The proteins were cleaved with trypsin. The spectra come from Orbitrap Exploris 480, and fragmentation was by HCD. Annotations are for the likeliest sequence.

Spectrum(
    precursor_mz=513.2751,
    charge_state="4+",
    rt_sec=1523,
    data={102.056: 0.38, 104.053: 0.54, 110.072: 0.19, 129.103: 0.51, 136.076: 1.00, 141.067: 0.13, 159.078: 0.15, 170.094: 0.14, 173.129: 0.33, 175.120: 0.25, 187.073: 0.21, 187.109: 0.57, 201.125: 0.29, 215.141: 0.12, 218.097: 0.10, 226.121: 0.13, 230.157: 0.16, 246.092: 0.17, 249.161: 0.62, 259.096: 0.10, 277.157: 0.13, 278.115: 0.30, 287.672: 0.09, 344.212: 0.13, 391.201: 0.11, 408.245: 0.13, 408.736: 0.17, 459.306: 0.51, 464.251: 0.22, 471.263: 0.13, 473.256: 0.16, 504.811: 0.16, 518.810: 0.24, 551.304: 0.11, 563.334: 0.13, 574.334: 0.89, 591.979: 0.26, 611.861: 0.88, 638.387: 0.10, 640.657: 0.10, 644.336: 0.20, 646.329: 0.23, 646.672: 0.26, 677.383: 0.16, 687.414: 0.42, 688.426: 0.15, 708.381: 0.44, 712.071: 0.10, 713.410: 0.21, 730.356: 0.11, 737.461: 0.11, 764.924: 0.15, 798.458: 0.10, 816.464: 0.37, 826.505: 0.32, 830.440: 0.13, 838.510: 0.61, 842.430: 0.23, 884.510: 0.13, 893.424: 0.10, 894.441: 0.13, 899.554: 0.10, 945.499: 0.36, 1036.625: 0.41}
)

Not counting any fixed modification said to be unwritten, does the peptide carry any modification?
No, nothing to report.

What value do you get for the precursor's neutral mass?
Multiplying (m/z − 1.00728) by 4 gives a neutral mass of 2049.071 Da.

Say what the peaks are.
175.120 is y(1) +R | 459.306 is y(4) +GVK | 230.157 is y(4) 2+ | 574.334 is y(5) +D | 287.672 is y(5) 2+ | 687.414 is y(6) +I | 344.212 is y(6) 2+ | 816.464 is y(7) +E | 408.736 is y(7) 2+ | 945.499 is y(8) +E | 473.256 is y(8) 2+ | 551.304 is y(10) 2+ +GV | 644.336 is y(12) 2+ +DA | 708.381 is y(13) 2+ +K | 764.924 is y(14) 2+ +I | 830.440 is y(15) 2+ +M | 591.979 is y(16) 3+ +N | 646.329 is y(17) 3+ +Y | 277.157 is b(2) +IY | 391.201 is b(3) +N | 798.458 is y(7)-H2O | 464.251 is y(8)-H2O 2+ | 730.356 is b(13)-NH3 2+ | 249.161 is a(2) | 159.078 is internal DA-CO | 187.073 is internal DA | 218.097 is internal NM-CO | 246.092 is internal NM | 259.096 is internal EE | 278.115 is internal YN | 102.056 is immonium E | 104.053 is immonium M | 136.076 is immonium Y

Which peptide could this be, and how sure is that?
IYNMIKDAGVEEIDGVKR [99%]

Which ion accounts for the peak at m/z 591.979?
m/z 591.979 is due to y(16) 3+, that is, the last 16 residues (NMIKDAGVEEIDGVKR), charge 3+.